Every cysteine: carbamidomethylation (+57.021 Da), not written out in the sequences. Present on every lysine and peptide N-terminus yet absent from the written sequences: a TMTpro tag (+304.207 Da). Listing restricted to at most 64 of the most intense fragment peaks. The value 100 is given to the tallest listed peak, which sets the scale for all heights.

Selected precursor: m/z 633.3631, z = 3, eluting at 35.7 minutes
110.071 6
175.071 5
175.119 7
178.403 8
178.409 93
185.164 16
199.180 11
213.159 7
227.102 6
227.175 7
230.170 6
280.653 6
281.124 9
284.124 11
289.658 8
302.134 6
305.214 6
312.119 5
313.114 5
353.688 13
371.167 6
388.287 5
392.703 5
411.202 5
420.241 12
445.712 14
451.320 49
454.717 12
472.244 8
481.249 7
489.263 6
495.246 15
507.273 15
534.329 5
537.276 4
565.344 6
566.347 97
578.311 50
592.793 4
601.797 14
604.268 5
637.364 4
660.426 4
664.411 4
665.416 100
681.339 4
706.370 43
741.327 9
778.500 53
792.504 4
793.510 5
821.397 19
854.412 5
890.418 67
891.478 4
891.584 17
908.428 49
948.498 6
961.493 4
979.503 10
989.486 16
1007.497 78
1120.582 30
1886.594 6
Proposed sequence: DSAQN[Deamidated]SVIIVDK
Match confidence: 0.99
Other candidates: none
Theoretical neutral mass: 1897.0654 Da; Source protein: Transferrin receptor protein 1 (TFRC, P02786); Residues: 194-205; Residues whose order the peaks leave open: none
Annotation: y1 +K 451.32 | y2 +D 566.35 | y3 +V 665.42 | y4 +I 778.50 | y5 +I 891.58 | b1 +D 420.24 | b2 +S 507.27 | b3 +A 578.31 | b4 +Q 706.37 | b5 +N[Deamidated] 821.40 | b6 +S 908.43 | b7 +V 1007.50 | b8 +I 1120.58 | b2-H2O 489.26 | b6-H2O 890.42 | b7-H2O 989.49 | a7 979.50 | internal-VI-CO 185.16 | internal-II-CO 199.18 | internal-VI 213.16 | internal-II 227.18 | internal-N[Deamidated]SV-H2O 284.12 | internal-N[Deamidated]SV 302.13 | whole tag 305.21

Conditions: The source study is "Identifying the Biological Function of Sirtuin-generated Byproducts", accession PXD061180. Origin (species): Homo sapiens. Sample conditions: strain: HCT116; material: cell lysate; extract: soluble fraction after 48-58 °C heat gradient; multiplexed treatments: water control, O-acetyl-ADP-ribose, ADP-ribose, nicotinamide, NAD, AMP (1 mM each). The proteins underwent trypsin digestion. Mass spectrometer Orbitrap Fusion Lumos, fragmentation HCD.